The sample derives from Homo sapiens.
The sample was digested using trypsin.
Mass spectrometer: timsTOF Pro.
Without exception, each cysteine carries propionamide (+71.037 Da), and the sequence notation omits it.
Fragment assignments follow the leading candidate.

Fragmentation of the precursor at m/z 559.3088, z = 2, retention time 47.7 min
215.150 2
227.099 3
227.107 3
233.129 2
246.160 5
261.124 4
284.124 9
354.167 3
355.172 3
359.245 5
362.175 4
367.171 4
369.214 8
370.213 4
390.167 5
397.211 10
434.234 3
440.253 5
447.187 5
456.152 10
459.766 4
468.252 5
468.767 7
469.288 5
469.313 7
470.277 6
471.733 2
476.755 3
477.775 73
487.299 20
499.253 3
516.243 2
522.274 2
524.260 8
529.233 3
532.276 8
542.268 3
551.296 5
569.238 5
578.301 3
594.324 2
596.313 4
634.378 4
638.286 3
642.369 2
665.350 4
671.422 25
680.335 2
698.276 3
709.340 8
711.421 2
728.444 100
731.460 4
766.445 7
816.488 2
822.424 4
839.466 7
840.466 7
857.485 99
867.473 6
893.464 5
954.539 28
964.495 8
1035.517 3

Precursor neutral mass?
1116.603 Da, found by subtracting 1.00728 from the m/z and multiplying the difference by 2.

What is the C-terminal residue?
It is arginine (R).

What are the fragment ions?
233.129 a2; 246.160 y2; 261.124 b2; 284.124 PEG internal; 359.245 y3; 362.175 a3; 370.213 GLAQ internal; 390.167 b3; 397.211 PEGL internal; 447.187 b4; 468.767 y9-H2O++; 469.288 y4-H2O; 470.277 y4-NH3; 477.775 y9++; 487.299 y4; 542.268 b5-H2O; 671.422 y6; 711.421 y7-NH3; 728.444 y7; 839.466 y8-H2O; 840.466 y8-NH3; 857.485 y8; 954.539 y9

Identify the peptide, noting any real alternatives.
{"YPEGLAQLAR": "firm, 99%"}